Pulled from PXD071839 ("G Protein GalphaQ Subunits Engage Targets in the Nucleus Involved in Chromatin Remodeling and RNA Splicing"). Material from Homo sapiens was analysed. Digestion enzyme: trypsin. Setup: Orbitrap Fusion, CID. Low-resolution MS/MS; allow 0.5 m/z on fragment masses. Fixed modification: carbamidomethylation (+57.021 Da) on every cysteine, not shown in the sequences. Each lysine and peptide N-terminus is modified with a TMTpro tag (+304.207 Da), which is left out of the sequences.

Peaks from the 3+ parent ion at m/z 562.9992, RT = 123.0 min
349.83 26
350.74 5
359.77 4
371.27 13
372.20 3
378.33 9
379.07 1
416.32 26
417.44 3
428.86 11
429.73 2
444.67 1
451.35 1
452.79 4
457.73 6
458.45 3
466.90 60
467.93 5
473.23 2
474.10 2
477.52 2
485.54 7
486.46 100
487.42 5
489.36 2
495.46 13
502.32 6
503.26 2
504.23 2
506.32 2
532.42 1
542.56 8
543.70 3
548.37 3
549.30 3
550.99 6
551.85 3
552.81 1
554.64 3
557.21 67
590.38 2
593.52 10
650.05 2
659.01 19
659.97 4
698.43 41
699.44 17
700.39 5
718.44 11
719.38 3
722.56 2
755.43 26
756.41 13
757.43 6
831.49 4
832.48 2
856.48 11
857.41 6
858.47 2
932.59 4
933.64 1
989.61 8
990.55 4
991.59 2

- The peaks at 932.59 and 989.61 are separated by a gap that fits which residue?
  Difference 57.02, in line with glycine (G) (residue mass 57.02).

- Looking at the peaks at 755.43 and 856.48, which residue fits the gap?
  The gap is 101.05, which matches threonine (T), residue mass 101.05.

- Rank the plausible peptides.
  - LATQLTGPVMPVR (0.99)

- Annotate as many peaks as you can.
  371.27 = y3+ | 502.32 = y4+ | 698.43 = y6+ | 349.83 = y6++ | 755.43 = y7+ | 378.33 = y7++ | 856.48 = y8+ | 428.86 = y8++ | 485.54 = y9++ | 549.30 = y10++ | 718.44 = b4+ | 831.49 = b5+ | 416.32 = b5++ | 932.59 = b6+ | 466.90 = b6++ | 989.61 = b7+ | 495.46 = b7++ | 593.52 = b9++ | 659.01 = b10++ | 486.46 = b7-H2O++ | 557.21 = precursor-H2O+++ | 372.20 = y3+ 13C | 503.26 = y4+ 13C | 699.44 = y6+ 13C | 719.38 = b4+ 13C | 756.41 = y7+ 13C | 832.48 = b5+ 13C | 857.41 = y8+ 13C | 933.64 = b6+ 13C | 990.55 = b7+ 13C

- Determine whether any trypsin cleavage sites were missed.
  No, none.

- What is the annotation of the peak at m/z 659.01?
  The peak at m/z 659.01 comes from b10++, that is, the first 10 residues (LATQLTGPVM), charge 2+.

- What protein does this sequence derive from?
  Large ribosomal subunit protein eL13 (RPL13, P26373), residues 146 to 158.

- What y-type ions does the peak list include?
  y3, y4, y6, y7, y8, y9 and y10.